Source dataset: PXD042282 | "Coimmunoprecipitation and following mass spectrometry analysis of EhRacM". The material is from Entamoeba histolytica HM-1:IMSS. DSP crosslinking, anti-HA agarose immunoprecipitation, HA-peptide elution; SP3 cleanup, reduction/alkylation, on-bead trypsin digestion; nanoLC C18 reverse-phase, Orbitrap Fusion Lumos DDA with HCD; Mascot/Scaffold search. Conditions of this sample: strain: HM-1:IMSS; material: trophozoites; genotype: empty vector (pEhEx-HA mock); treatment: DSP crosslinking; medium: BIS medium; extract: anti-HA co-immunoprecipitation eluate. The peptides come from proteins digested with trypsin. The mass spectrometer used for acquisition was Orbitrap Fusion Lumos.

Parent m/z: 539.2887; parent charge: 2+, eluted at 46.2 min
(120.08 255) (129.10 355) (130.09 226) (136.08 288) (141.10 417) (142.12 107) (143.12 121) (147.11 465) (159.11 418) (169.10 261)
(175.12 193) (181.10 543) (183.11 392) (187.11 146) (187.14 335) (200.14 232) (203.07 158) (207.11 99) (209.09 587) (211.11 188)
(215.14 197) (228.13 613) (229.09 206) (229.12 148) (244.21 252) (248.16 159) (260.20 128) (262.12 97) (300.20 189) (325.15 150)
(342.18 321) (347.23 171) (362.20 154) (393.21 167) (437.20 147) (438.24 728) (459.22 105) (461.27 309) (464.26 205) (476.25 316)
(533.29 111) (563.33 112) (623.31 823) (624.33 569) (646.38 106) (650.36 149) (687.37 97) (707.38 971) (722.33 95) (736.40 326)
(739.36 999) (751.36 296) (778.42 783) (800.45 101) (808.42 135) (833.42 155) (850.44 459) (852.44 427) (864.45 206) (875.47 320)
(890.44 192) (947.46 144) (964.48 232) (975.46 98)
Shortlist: {"LNNLFNNTK": 0.99}
Formula: C47H76N14O15; Monoisotopic mass: 1076.5615 Da; Matched intensity: 31%; Bond coverage: 8 of 8; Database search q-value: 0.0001; Protein's organism: Entamoeba histolytica; Precursor neutral mass: 1076.563 Da; Residues whose order the peaks leave open: none
Ion assignments:
ion	m/z
y_5	623.31
b_2	228.13
y_1	147.11
y_7	850.44
y_1-H2O	129.10
y_6	736.40
b_3	342.18
y_4	476.25
F immonium	120.08
a_2	200.14
y_8	964.48
y_1-NH3	130.09
b_2-NH3	211.11
y_2	248.16
y_7-NH3	833.42
y_3	362.20
b_3-NH3	325.15
y_8-NH3	947.46
y_4-NH3	459.22
Probable second peptide in the scan: SDPAGSVAAFR, charge 2, m/z 539.27; its peaks: y_1 175.12, b_2 203.07, y_4 464.26, y_5 563.33, y_6 650.36, y_7 707.38, y_8 778.42, y_9 875.47